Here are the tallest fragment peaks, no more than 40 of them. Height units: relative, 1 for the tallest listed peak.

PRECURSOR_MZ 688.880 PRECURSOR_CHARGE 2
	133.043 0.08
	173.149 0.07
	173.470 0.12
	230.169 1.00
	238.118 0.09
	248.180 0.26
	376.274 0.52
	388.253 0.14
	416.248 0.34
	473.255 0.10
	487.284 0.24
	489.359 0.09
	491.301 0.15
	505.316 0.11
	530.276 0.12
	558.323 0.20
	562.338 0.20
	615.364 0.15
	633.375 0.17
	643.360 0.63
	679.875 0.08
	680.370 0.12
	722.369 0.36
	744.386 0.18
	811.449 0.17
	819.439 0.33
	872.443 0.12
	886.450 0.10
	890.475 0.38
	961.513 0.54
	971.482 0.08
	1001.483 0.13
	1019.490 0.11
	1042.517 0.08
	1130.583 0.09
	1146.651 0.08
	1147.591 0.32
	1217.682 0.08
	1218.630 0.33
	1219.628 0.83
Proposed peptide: [+229.1629]-WAAGEQEK[+229.1629]
Est. probability: 0.99
Lower-ranked matches: none
Mods: a TMT 6/10/11-plex tag on the N-terminus and a TMT 6/10/11-plex tag on K8
Share of listed intensity explained: 51%
Backbone bonds with an ion: 6 of 7
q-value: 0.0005
Protein match: Putative transcriptional repressor protein (CTHT_0005420, G0RY49)
Location: 365-372
Neutral mass: 1375.745 Da
Residues the ladder does not order: G4-E5
Peak identities: [(230.169, "cleaved tag"), (376.274, "y1"), (388.253, "a1"), (416.248, "b1"), (487.284, "b2"), (505.316, "y2"), (558.323, "b3"), (615.364, "y3-H2O"), (633.375, "y3"), (679.875, "parent-H2O^2"), (680.370, "parent-NH3^2"), (744.386, "b5"), (819.439, "y5"), (872.443, "b6"), (890.475, "y6"), (961.513, "y7"), (1001.483, "b7")]

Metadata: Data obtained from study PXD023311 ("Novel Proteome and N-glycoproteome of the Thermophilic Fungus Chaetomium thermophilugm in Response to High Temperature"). Material from Thermochaetoides thermophila was analysed. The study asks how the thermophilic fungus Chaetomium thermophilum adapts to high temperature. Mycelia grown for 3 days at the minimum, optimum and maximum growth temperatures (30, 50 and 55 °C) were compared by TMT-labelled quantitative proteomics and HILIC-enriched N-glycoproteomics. Recorded for this sample: strain: CGMCC 3.17990; material: mycelium; medium: CCM medium; time: 3 days growth; temperature: 30, 50 and 55 °C mixed in one TMT set; fraction: 11. Peptides were generated by digestion with trypsin. MS2 spectra: HCD, acquired on Q Exactive Plus.